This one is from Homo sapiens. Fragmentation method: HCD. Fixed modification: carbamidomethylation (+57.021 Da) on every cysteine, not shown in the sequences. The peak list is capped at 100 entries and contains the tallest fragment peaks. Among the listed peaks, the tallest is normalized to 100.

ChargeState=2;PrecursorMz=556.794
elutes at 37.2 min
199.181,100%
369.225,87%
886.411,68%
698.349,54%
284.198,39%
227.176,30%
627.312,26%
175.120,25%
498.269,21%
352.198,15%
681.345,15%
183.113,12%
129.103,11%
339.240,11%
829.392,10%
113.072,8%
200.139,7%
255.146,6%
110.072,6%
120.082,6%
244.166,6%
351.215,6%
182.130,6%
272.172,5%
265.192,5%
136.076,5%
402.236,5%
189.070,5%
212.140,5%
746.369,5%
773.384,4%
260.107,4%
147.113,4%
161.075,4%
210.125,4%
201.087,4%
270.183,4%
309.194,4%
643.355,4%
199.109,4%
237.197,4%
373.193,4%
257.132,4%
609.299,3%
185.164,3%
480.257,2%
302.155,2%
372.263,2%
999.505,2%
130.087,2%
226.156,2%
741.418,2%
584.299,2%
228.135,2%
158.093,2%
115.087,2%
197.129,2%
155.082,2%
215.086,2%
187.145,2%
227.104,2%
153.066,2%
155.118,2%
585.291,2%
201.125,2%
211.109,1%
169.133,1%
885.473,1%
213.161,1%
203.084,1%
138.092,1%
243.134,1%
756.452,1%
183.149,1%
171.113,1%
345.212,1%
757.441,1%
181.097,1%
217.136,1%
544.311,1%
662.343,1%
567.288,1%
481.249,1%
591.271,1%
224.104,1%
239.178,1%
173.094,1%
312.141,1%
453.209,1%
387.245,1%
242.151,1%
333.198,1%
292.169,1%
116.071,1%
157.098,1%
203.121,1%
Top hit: LLGMAEEPPR (prob. 99%)
Chemical formula: C48H81N13O15S
Calculated monoisotopic mass: 1111.5696 Da
Backbone bonds with an ion: 8 of 9
Protein match: Dynein axonemal assembly factor 8 (DNAAF8, Q8IYS4)
Species: Homo sapiens
Precursor neutral mass: 1111.573 Da
Peak identities:
- y1-NH3, 158.093
- GM-CO internal, 161.075
- LG internal, 171.113
- AE-CO internal, 173.094
- y1, 175.120
- GM internal, 189.070
- EP-CO internal, 199.109
- a2, 199.181
- AE internal, 201.087
- MA internal, 203.084
- EP internal, 227.104
- b2, 227.176
- y2-NH3, 255.146
- GMA internal, 260.107
- y2, 272.172
- b3, 284.198
- LGM internal, 302.155
- y3-H2O, 351.215
- y3-NH3, 352.198
- y3, 369.225
- LGMA internal, 373.193
- y4-H2O, 480.257
- y4, 498.269
- y5-H2O, 609.299
- y5, 627.312
- y6, 698.349
- y7, 829.392
- y8, 886.411